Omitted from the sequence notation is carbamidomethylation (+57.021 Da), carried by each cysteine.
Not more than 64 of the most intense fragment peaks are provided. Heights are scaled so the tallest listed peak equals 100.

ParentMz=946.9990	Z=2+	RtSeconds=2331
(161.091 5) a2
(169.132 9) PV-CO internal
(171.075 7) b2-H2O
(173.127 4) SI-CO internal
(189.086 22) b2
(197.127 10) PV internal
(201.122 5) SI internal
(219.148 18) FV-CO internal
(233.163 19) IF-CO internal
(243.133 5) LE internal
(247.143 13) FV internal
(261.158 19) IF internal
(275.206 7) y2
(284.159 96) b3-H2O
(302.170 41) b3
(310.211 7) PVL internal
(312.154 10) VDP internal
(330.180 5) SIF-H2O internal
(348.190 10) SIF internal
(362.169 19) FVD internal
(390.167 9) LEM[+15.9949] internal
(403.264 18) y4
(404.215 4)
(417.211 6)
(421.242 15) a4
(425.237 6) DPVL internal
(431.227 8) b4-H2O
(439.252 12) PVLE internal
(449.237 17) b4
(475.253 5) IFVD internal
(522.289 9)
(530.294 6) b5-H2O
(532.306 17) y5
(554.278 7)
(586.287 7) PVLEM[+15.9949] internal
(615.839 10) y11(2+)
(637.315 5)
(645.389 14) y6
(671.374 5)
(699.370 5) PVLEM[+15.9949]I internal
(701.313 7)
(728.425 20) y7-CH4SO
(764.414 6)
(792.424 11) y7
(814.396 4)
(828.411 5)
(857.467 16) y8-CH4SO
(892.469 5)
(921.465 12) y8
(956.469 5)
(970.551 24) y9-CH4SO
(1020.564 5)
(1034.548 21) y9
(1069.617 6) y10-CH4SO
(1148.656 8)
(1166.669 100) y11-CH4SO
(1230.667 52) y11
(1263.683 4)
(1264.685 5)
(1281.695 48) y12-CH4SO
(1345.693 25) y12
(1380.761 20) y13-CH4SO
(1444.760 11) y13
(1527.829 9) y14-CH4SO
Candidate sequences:
* TSIFVDPVLEM[+15.9949]IEGAKK, 0.99
Modified residues: oxidation on M11
Elemental formula: C85H141N19O27S
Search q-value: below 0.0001
Protein match: Pyridoxine 5'-phosphate synthase (pdxJ, A5FJ95)
Species: Flavobacterium johnsoniae
Neutral mass: 1891.983 Da
Order taken from the database: T1-S2, P7-V8, G14-A15

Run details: The sample material stems from Flavobacterium johnsoniae UW101. The sample: strain: UW101; material: soluble fraction; extract: SDS-PAGE gel bands, trypsin digest. The digest was prepared with trypsin. The instrument used was Orbitrap Fusion Lumos.